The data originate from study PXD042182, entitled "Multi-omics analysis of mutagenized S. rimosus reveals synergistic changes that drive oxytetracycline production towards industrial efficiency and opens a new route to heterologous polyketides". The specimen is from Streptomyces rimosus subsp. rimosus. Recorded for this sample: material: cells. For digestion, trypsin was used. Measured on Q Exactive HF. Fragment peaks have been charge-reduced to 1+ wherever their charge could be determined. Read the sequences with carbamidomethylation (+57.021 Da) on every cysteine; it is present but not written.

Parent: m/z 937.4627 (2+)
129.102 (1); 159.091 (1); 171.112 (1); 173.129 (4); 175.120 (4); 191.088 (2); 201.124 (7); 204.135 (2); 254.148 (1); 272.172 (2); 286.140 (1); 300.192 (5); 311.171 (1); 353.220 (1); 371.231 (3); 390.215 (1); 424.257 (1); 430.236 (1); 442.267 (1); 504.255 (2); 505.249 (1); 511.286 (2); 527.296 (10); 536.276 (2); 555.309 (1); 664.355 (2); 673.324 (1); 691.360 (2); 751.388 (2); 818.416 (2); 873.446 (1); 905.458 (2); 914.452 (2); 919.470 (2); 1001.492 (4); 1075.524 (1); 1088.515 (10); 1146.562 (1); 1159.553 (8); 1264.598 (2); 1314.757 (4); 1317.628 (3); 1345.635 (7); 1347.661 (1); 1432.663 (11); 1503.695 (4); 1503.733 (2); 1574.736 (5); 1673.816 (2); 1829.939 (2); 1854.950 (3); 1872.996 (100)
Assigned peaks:
imm W: 159.091
internal VA: 171.112
a2: 173.129
y1: 175.120
b2: 201.124
y2: 272.172
b3: 300.192
b4-H2O: 353.220
b4: 371.231
b5-H2O: 424.257
b5: 442.267
b6-H2O: 511.286
y5: 527.296
y6: 664.355
y12++: 673.324
y7: 751.388
b9: 873.446
y8: 914.452
y9: 1001.492
y10: 1088.515
y11: 1159.553
y12: 1345.635
y13: 1432.663
y14: 1503.695
y15: 1574.736
y16: 1673.816
Match: SIVAASWASSYSHPSAPR, 99%
Modified residues: none | Molecular formula: C83H124N24O26 | Calculated monoisotopic mass: 1872.9119 Da | Error: -0.5 ppm | Backbone bonds with an ion: 14 of 17 | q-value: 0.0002 | From protein: Secreted protein (SRIMR7_38475, A0ABY3ZCP7) | Organism: Streptomyces rimosus | Precursor neutral mass: 1872.911 Da | Order not fixed by the main ion series: S1-I2, P14-A16